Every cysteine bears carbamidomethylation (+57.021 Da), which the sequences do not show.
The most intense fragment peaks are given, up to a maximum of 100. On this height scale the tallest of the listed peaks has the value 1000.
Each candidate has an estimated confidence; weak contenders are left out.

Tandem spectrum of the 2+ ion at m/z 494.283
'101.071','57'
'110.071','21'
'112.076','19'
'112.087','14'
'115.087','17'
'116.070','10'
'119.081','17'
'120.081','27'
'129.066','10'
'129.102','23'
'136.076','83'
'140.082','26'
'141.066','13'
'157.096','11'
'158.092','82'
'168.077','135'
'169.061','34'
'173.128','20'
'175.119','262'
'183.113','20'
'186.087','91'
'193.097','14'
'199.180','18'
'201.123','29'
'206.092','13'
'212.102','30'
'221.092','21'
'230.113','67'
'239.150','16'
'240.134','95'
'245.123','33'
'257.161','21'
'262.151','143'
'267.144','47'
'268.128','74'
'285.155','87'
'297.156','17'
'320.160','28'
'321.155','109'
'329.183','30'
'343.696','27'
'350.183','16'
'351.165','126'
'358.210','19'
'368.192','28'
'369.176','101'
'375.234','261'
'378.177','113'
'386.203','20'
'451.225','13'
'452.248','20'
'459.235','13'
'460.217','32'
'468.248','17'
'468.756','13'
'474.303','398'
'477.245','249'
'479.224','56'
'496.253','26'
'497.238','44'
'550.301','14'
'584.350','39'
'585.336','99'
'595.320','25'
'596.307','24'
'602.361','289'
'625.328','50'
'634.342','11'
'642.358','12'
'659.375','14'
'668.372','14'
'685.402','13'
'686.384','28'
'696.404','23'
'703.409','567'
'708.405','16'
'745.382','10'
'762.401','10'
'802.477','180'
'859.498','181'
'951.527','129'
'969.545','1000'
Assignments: 175.119 (y1+), 262.151 (y2+), 375.234 (y3+), 474.303 (y4+), 602.361 (y5+), 703.409 (y6+), 802.477 (y7+), 859.498 (y8+), 186.087 (b2+), 285.155 (b3+), 386.203 (b4+), 245.123 (y2-NH3+), 358.210 (y3-NH3+), 584.350 (y5-H2O+), 585.336 (y5-NH3+), 685.402 (y6-H2O+), 686.384 (y6-NH3+), 343.696 (y6-NH3++), 168.077 (b2-H2O+), 169.061 (b2-NH3+), 267.144 (b3-H2O+), 268.128 (b3-NH3+), 368.192 (b4-H2O+), 369.176 (b4-NH3+), 496.253 (b5-H2O+), 497.238 (b5-NH3+), 595.320 (b6-H2O+), 596.307 (b6-NH3+), 708.405 (b7-H2O+), 101.071 (a1+), 158.092 (a2+), 257.161 (a3+), 129.102 (internal GV-CO), 157.096 (internal GV), 173.128 (internal VT-CO), 183.113 (internal VT-H2O), 201.123 (internal VT), 212.102 (internal TQ-H2O), 230.113 (internal TQ), 329.183 (internal VTQ), 112.087 (imm. R-NH3)
Peptide matches:
- QGVTQVLSR (99%)
Molecular formula: C41H74N14O14
Observed mass: 986.551 Da
Order not shown by the fragments: none

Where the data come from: The protease used was trypsin. Instrument used: Orbitrap Fusion Lumos.